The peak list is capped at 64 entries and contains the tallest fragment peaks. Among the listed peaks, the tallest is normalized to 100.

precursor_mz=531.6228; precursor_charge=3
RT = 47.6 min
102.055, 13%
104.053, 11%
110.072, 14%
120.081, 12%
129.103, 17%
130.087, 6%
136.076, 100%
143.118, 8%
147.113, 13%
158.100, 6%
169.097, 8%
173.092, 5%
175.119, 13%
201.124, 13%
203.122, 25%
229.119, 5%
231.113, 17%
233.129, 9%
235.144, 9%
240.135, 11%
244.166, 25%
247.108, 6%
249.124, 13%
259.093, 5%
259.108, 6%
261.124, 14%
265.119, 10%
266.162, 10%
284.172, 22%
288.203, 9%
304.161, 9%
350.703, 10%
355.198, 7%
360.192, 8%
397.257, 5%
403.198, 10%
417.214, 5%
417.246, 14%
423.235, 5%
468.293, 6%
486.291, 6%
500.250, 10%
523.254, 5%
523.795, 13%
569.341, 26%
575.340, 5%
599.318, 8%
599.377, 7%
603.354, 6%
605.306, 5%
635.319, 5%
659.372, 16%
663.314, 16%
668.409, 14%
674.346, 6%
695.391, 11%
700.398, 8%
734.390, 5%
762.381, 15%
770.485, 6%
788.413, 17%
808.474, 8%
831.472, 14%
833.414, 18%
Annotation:
147.113,y1
284.172,y2
397.257,y3
468.293,y4
569.341,y5
668.409,y6
831.472,y7
403.198,b4
500.250,b5
663.314,b6
762.381,b7
129.103,y1-18
130.087,y1-17
266.162,y2-18
635.319,a6
734.390,a7
360.192,internal PYV
423.235,internal TAIH
523.254,internal PYVY
110.072,immonium H
120.081,immonium F
136.076,immonium Y
Assignment: FPSAPYVYVTAIHK - 0.99
Chemical formula: C78H113N17O19
Matched intensity: 45%
Backbone bonds with an ion: 10 of 13
Protein match: Uncharacterized protein LOC116292207 (LOC116292207, A0A6P8HHL5)
Precursor neutral mass: 1591.847 Da
Order not shown by the fragments: F1-A4

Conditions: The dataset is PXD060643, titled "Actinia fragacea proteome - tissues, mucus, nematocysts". Organism(s): Actinia fragacea. Sample conditions: extract: SDT buffer protein extract, trypsin digest. Digestion: trypsin. Spectra from Q Exactive HF, fragmentation method HCD.